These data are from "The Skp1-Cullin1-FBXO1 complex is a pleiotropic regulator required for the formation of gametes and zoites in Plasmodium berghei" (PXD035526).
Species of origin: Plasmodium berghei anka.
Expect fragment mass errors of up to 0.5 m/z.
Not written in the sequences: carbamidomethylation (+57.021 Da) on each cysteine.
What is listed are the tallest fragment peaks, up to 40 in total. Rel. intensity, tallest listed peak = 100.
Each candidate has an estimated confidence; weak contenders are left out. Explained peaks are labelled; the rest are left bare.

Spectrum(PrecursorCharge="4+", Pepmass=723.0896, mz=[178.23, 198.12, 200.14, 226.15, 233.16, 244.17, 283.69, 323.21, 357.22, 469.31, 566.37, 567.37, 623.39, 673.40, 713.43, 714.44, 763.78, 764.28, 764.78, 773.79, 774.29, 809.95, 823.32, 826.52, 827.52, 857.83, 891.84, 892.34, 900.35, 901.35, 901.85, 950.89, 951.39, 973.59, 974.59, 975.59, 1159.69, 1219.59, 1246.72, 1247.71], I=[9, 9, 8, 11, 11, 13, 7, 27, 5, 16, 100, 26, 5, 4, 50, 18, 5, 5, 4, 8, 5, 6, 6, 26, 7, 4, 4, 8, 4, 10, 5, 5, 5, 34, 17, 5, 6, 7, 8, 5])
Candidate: no reliable match
Neutral mass: 2888.329 Da